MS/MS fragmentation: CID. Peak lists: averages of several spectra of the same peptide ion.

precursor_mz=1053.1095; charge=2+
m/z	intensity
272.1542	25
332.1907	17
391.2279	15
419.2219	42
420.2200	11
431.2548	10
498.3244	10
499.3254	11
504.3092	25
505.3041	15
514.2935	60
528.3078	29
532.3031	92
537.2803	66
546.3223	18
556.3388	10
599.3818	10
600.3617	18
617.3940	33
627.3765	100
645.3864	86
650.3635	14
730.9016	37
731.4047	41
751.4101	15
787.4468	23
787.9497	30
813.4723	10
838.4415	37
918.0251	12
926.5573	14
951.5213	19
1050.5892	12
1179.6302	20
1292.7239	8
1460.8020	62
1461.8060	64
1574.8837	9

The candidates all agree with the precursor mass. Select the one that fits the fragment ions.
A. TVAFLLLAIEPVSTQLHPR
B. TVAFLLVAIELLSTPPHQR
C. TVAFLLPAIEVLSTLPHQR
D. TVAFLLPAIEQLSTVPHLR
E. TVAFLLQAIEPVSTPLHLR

C, which is TVAFLLPAIEVLSTLPHQR. Matched ions (b and y): 10 for A, 8 for B, 17 for C, 12 for D and 7 for E.

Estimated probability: 99%
Fragment ions: [(272.1542, "b3"), (332.1907, "int. AFL"), (391.2279, "a4"), (419.2219, "b4"), (420.2200, "b4 isotope"), (431.2548, "int. VAFL"), (504.3092, "a5"), (505.3041, "a5 isotope"), (514.2935, "b5-H2O"), (532.3031, "b5"), (537.2803, "y4"), (617.3940, "a6"), (627.3765, "b6-H2O"), (645.3864, "b6"), (650.3635, "y5"), (730.9016, "y13 2+"), (731.4047, "y13 2+ isotope"), (751.4101, "y6"), (787.4468, "y14 2+"), (787.9497, "y14 2+ isotope"), (813.4723, "b8"), (838.4415, "y7"), (926.5573, "b9"), (951.5213, "y8"), (1050.5892, "y9"), (1179.6302, "y10"), (1292.7239, "y11"), (1460.8020, "y13"), (1461.8060, "y13 isotope")]